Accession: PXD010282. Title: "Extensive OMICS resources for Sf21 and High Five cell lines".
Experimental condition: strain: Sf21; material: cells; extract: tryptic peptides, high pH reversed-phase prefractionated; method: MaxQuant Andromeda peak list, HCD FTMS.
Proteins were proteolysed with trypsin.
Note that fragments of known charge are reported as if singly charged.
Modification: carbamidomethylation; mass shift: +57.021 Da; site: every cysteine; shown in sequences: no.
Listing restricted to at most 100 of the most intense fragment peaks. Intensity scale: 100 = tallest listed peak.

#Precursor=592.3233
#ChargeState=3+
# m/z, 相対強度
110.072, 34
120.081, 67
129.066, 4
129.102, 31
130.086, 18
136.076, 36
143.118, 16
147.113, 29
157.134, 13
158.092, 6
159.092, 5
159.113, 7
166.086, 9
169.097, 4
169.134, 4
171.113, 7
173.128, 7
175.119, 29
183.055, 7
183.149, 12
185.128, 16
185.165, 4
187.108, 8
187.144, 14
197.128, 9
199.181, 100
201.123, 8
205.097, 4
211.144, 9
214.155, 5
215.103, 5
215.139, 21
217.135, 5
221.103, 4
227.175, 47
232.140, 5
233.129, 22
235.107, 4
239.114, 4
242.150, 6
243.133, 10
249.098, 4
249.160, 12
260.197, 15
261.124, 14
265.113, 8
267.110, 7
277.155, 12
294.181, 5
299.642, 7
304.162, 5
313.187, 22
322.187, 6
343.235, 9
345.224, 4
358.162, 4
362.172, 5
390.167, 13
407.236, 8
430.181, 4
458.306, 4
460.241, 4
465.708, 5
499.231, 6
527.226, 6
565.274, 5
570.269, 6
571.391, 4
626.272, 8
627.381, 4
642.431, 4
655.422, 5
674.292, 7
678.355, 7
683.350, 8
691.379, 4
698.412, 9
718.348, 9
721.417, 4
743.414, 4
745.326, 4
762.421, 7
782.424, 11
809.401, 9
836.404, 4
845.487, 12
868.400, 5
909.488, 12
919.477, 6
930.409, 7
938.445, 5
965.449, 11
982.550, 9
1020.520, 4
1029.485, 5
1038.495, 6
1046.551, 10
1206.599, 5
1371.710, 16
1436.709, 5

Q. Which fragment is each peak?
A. y1 +K (147.11), y2 +L (260.20), y3 +M(ox) (407.24), y6 +NAV (691.38), y7 +A (762.42), y8 +F (909.49), y9 +H (1046.55), y12^2 +PYE (718.35), b2 +II (227.18), y1-18 (129.10), y1-17 (130.09), y3-64 (343.24), y6-64 (627.38), y8-64 (845.49), y9-64 (982.55), y12-64 (1371.71), a2 (199.18), int(PYE) (390.17), int(PYEH) (527.23), int(PYEHF) (674.29), int(PYEHFA) (745.33), immonium H (110.07), immonium F (120.08), immonium Y (136.08)

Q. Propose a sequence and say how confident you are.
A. IILPYEHFANAVM(ox)LK [99%]

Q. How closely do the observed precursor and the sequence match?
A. m/z (calc) = 592.3235; error = -0.4 ppm.

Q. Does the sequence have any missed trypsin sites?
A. None.

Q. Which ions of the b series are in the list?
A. b2.

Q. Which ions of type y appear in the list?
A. y1, y2, y3, y6, y7, y8, y9 and y12.